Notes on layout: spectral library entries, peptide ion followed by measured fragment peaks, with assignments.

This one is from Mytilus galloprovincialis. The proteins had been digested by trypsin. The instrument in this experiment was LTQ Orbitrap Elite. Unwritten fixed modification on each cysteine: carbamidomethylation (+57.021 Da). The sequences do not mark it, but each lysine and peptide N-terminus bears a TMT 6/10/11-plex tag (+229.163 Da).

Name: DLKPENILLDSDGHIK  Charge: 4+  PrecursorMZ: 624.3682
110.071 71 imm. H
120.081 8
136.076 14
167.093 15
175.119 6
195.088 10
201.124 6
223.155 6
230.170 42 tag ion
248.180 6
253.241 54
257.255 73
258.127 6
259.263 6
259.274 64
341.146 14 internal-PEN
345.198 7 b1
376.275 98 y1
386.261 9
471.349 10 y2-H2O
475.309 6
489.359 100 y2
499.347 7
613.385 23
626.421 13 y3
658.412 13
660.418 11
667.506 6
683.441 18 y4
693.116 7
719.629 9
776.446 7
798.463 10 y5
815.544 13 b3
870.556 7
876.522 6
885.497 9 y6
902.573 6
903.188 7
941.109 6
998.544 7
1000.527 31 y7
1089.664 8
1095.835 6
1097.610 47
1113.607 13 y8
1120.058 6
1133.931 7
1149.816 9
1202.232 6
1322.721 6
1329.453 7
1343.969 7
1365.171 7
1421.226 7
1449.148 7
1531.287 7
1604.171 11
1634.619 8
1644.805 8
1654.043 10
1678.569 7
1712.893 9
1716.897 10
Chance of being right: 0.99

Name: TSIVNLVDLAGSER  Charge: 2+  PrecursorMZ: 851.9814
136.076 6
175.118 13 y1
230.170 27 tag ion
253.241 42
257.255 40
259.274 36
303.224 5 a1
331.219 9 b1
364.828 4
390.257 7 a2
418.250 20 b2
432.429 4
434.176 5
502.226 5 y5-NH3
503.340 9 a3
512.389 4
519.253 7 y5
531.334 14 b3
630.405 10 b4
631.990 6
632.336 71 y6
716.449 5 a5
744.443 31 b5
747.362 4 y7
810.312 4
831.326 5
846.429 8 y8
857.528 13 b6
866.298 4
936.086 6
959.509 8 y9
960.734 4
1012.695 6
1057.412 6
1062.263 5
1071.621 29 b8
1073.557 12 y10
1078.643 5
1080.812 5
1115.133 5
1167.644 5
1169.542 5
1172.623 34 y11
1177.056 5
1181.197 5
1227.863 6
1244.719 5
1285.708 9 y12
1339.640 5
1372.745 26 y13
1373.412 7
1373.730 14
1412.995 7
1471.422 7
1473.786 26
1482.170 6
1485.647 5
1508.949 6
1510.785 8
1527.819 10
1544.809 9
1545.823 100
1547.828 26
1698.548 6
Chance of being right: 0.99

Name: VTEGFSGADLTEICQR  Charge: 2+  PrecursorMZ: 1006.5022
175.119 17 y1
194.193 5
199.107 6
230.170 74 tag ion
251.248 42
255.261 39
257.255 41
259.274 44
286.151 4 y2-NH3
301.244 23 a1
303.177 5 y2
329.238 27 b1
331.125 5 internal-SGAD
334.735 5
386.294 6
426.522 5
430.286 8 b2
436.611 5
453.342 5
463.206 6 y3
494.679 5
515.448 5
520.777 5
542.858 5
559.329 15 b3
563.939 6
576.293 16 y4
592.672 5
605.672 5
616.350 13 b4
735.422 9 a5
756.802 6
763.416 14 b5
797.063 5
850.449 8 b6
907.477 6 b7
919.467 71 y7
944.768 7
978.502 11 b8
1034.482 10 y8
1072.814 6
1093.534 55 b9
1137.002 7
1147.558 6
1162.540 10 y10
1185.043 7
1197.076 6
1206.610 7 b10
1221.926 7
1249.575 21 y11
1289.650 9 b11-H2O
1300.533 7
1309.832 8
1453.664 28 y13
1501.258 7
1582.706 29 y14
1666.712 9 y15-NH3
1683.760 29 y15
1783.816 11
1837.834 13
1852.830 12
1853.859 8
1854.862 100
1856.862 20
Chance of being right: 0.99

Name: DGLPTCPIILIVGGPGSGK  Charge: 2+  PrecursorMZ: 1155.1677
198.365 15
216.724 16
230.171 39 tag ion
251.248 96
253.242 80
257.255 100
259.274 81
293.430 18
345.198 19 b1
371.175 17 internal-CPI
376.276 18 y1
402.218 47 b2
418.341 16
423.321 15
487.308 76 a3
510.400 14
515.302 95 b3
557.552 15
569.278 32 internal-PTCPI
656.753 16
658.847 17
664.536 15
667.939 19
674.405 39 y5
682.360 17 internal-PTCPII
723.817 15
731.423 50 y6
767.063 14
788.448 83 y7
795.941 16
796.374 15
845.445 33
865.255 15
869.023 16
873.301 16
873.430 67 b6
876.134 30
881.064 19
887.520 70 y8
888.511 40
930.083 18
933.207 16
974.438 18
1000.595 79 y9
1017.831 18
1083.563 65 b8
1113.673 33 y10
1196.651 41 b9
1201.680 16
1256.076 20
1279.679 21
1295.647 22
1309.529 19
1309.736 27 b10
1324.412 25
1404.397 16
1424.553 21
1467.808 21
1518.856 23
1522.221 22
1623.258 24
1658.681 22
1904.740 25
1956.053 31
Chance of being right: 0.99

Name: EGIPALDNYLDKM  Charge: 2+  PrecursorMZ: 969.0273
107.574 9
110.071 30
118.273 12
119.473 11
122.270 10
142.034 9
146.603 10
153.478 11
156.751 11
186.901 14
187.319 11
211.118 10
223.433 11
230.170 46 tag ion
251.247 82
251.422 11
253.241 69
255.261 54
257.255 100
259.274 99
278.545 9
279.374 10
304.748 11
305.563 10
311.397 10
317.491 11
319.766 15
322.927 11
337.177 11
339.173 13
342.038 11
352.474 12
379.466 14
390.807 11
416.141 12
416.233 39 b2
419.939 11
457.081 13
501.325 45 a3
503.065 13
507.313 30 y2
512.130 13
529.318 36 b3
544.371 12
594.348 14
613.621 15
692.156 18
714.439 14
735.424 20 y4
976.884 16
1012.525 17 y6
1107.350 17
1118.664 18
1127.546 19 y7
1198.368 17
1229.570 17
1244.076 23
1288.950 19
1379.338 19
1408.731 36 y10
1555.362 18
1828.247 21
1828.487 19
1888.587 17
Chance of being right: 0.99

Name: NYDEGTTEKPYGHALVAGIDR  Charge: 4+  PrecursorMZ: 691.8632
102.055 11 imm. E
110.071 98 imm. H
116.071 5
136.076 19 imm. Y
157.133 5
167.093 16 internal-GH-CO
175.119 46 y1
176.160 5
181.108 6 internal-HA-CO
195.088 5 internal-GH
209.103 9 internal-HA
228.134 10 internal-VAG
230.170 78 tag ion
233.129 9
253.242 54
257.255 61
261.268 69
273.119 19 y2-NH3
282.750 5
330.270 13
344.213 14 b1
371.240 5
376.276 13
386.260 6
427.209 19
460.252 17 y4
487.306 5 internal-EK
507.276 14 b2
514.261 8 y5-NH3
531.289 67 y5
588.351 7
622.303 52 b3
630.358 82 y6
634.375 6
675.402 6 internal-KPYG
743.441 96 y7
751.345 27 b4
808.369 40 b5
814.478 100 y8
865.385 5
881.419 9 a6
891.407 6 b6-H2O
907.453 6 b12++
909.418 19 b6
910.153 5
926.215 6
951.536 7 y9
1008.555 16 y10
1010.468 5 b7
1122.871 5
1139.502 18 b8
1156.522 13
1158.524 7
1171.624 8 y11
1194.969 5
1223.671 13
1224.687 17
1226.662 10
1268.676 34 y12
1340.631 7
1496.764 24 b9
1507.474 6
1571.762 8
1657.755 6
Chance of being right: 0.99